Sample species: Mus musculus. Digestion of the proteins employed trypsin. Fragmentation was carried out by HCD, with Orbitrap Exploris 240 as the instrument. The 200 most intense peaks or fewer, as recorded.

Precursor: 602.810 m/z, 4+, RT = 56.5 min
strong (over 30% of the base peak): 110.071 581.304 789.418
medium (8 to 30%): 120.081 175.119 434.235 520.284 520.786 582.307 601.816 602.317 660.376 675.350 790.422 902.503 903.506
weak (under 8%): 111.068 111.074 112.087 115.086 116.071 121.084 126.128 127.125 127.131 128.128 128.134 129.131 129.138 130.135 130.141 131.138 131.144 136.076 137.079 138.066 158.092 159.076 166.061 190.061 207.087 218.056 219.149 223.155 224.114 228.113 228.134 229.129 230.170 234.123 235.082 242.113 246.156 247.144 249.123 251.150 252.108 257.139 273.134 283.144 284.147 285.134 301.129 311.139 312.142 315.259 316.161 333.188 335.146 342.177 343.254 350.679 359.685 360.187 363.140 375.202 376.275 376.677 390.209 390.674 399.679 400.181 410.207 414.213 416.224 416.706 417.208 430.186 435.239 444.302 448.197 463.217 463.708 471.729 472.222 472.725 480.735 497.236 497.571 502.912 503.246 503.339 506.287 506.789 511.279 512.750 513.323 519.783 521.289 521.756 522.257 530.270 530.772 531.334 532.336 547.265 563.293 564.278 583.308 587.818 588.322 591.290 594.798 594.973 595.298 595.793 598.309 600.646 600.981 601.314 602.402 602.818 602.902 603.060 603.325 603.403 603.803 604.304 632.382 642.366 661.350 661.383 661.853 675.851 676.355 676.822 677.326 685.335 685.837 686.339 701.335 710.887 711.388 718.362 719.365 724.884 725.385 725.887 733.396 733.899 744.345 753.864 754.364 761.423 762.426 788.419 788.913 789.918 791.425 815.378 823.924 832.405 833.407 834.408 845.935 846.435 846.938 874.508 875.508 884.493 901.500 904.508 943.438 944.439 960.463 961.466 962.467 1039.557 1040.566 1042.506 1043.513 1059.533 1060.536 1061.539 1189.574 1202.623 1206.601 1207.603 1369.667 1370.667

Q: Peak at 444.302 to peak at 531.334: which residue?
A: Difference 87.032, in line with serine (S) (residue mass 87.032).

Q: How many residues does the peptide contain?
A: Peptide length = 18 residues.

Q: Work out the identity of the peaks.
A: 110.071 imm(H), 111.074 imm(H) isotope, 112.087 imm(R-NH3), 120.081 imm(F), 121.084 imm(F) isotope, 126.128 reporter ion, 127.125 reporter ion, 127.131 reporter ion, 128.128 reporter ion, 128.134 reporter ion, 129.131 reporter ion, 129.138 reporter ion, 130.135 reporter ion, 130.141 reporter ion, 131.138 reporter ion, 131.144 reporter ion, 136.076 imm(Y), 137.079 imm(Y) isotope, 158.092 y1-NH3, 159.076 int. SA, 175.119 y1, 219.149 int. FV-CO, 223.155 int. LH-CO, 224.114 int. NH-CO, 228.134 int. VQ, 229.129 y2-NH3, 230.170 whole tag, 246.156 y2, 247.144 int. FV, 249.123 int. FT, 251.150 int. LH, 252.108 int. NH, 257.139 int. HF-CO, 273.134 int. HY-CO, 283.144 int. YF-CO, 284.147 int. YF-CO isotope, 285.134 int. HF, 301.129 int. HY, 311.139 int. YF, 312.142 int. YF isotope, 315.259 a1, 316.161 y3-NH3, 333.188 y3, 342.177 int. VQN, 343.254 b1, 350.679 y6-H2O 2+, 359.685 y6 2+, 360.187 y6 2+ isotope, 375.202 int. FVQ, 410.207 int. YFV, 414.213 int. LHY, 416.224 y4-H2O, 416.706 y7 2+, 417.208 y7 2+ isotope, 434.235 y4, 435.239 y4 isotope, 444.302 b2, 448.197 int. HYF, 471.729 y8-H2O 2+, 472.222 y8-NH3 2+, 472.725 y8-NH3 2+ isotope, 480.735 y8 2+, 502.912 y12 3+, 503.246 y12 3+ isotope, 503.339 a3, 511.279 b7-H2O 2+, 513.323 b3-H2O, 520.284 b7 2+, 520.786 b7 2+ isotope, 521.289 b7 2+ 2nd isotope, 521.756 y9-NH3 2+, 530.270 y9 2+, 530.772 y9 2+ isotope, 531.334 b3, 532.336 b3 isotope, 547.265 int. HYFV, 563.293 y5-H2O, 564.278 y5-NH3, 581.304 y5, 582.307 y5 isotope, 583.308 y5 2nd isotope, 594.798 y10-H2O 2+, 598.309 precursor-H2O 4+, 632.382 a4, 642.366 b4-H2O, 660.376 b4, 661.383 b4 isotope, 675.350 b9 2+, 675.851 b9 2+ isotope, 676.355 b9 2+ 2nd isotope, 676.822 y11-NH3 2+, 677.326 y11-NH3 2+ isotope, 685.335 y11 2+, 685.837 y11 2+ isotope, 686.339 y11 2+ 2nd isotope, 701.335 y6-NH3, 718.362 y6, 719.365 y6 isotope, 724.884 b10 2+, 725.385 b10 2+ isotope, 725.887 b10 2+ 2nd isotope, 753.864 y12 2+, 754.364 y12 2+ isotope, 761.423 a5, 762.426 a5 isotope, 788.913 b11 2+, 789.418 b5, 790.422 b5 isotope, 791.425 b5 2nd isotope, 815.378 y7-NH3, 832.405 y7, 833.407 y7 isotope, 834.408 y7 2nd isotope, 845.935 b12 2+, 846.435 b12 2+ isotope, 846.938 b12 2+ 2nd isotope, 874.508 a6, 875.508 a6 isotope, 884.493 b6-H2O, 902.503 b6, 903.506 b6 isotope, 904.508 b6 2nd isotope, 943.438 y8-NH3, 944.439 y8-NH3 isotope, 960.463 y8, 961.466 y8 isotope, 962.467 y8 2nd isotope, 1039.557 b7, 1040.566 b7 isotope, 1042.506 y9-NH3, 1043.513 y9-NH3 isotope, 1059.533 y9, 1060.536 y9 isotope, 1061.539 y9 2nd isotope, 1189.574 y10-NH3, 1202.623 b8, 1206.601 y10, 1207.603 y10 isotope, 1369.667 y11, 1370.667 y11 isotope

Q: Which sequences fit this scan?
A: (+229.16)-ITSEELHYFVQNHFTSAR
Assignment confidence: 99%
Competing matches: -

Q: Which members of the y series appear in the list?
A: y1, y2, y3, y4, y5, y6, y7, y8, y9, y10, y11 and y12.

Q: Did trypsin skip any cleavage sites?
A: Count: 0.

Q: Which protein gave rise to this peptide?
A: Cytochrome b-c1 complex subunit 2, mitochondrial (Uqcrc2, Q9DB77), residues 200 to 217.

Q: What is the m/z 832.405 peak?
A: The ion y7 gives the peak at m/z 832.405; it corresponds to the last 7 residues (NHFTSAR), charge 1+.